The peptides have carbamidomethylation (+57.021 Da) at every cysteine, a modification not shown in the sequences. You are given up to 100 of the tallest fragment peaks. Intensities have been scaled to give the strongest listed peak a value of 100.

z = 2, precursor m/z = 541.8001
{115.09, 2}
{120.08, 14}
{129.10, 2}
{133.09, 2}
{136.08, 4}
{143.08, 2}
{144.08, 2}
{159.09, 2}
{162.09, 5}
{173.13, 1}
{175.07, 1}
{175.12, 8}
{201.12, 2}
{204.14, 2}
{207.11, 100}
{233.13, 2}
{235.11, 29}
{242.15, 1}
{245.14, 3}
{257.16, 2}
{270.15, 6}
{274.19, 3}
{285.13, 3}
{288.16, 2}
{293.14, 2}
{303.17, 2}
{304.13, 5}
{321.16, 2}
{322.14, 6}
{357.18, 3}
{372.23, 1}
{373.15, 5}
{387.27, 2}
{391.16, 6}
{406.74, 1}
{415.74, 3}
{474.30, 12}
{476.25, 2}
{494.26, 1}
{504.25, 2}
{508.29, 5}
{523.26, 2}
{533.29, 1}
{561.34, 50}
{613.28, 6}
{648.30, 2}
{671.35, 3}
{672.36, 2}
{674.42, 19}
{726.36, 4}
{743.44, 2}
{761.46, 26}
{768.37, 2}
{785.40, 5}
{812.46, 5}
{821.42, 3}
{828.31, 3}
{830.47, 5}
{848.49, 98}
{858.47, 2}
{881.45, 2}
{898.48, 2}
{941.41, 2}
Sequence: SFSSLSSLVR [very high]
Modified residues: none | Chemical formula: C47H79N13O16 | Explained intensity: 81% | Bond coverage: 8 of 9 | From protein: Leucine-rich repeat-containing protein 40 (LRRC40, Q9H9A6) | Protein positions: 192-201
Fragment matches: a2 207.11, y8 848.49, y5 561.34, b2 235.11, y7 761.46, y6 674.42, imm. F 120.08, y4 474.30, y1 175.12, int(SSL-18) 270.15, b4-18 391.16, b3 322.14, y8-18 830.47, b3-18 304.13, y8-18^2+ 415.74, y2 274.19, b5-18 504.25, y7-18 743.44, y3 387.27, int(SL) 201.12, int(SSL) 288.16, y2-17 257.16, int(SS) 175.07, int(SL-28) 173.13, prec-17^2+ 533.29, y7-18^2+ 372.23

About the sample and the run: The material is from Homo sapiens. Frag. method: HCD.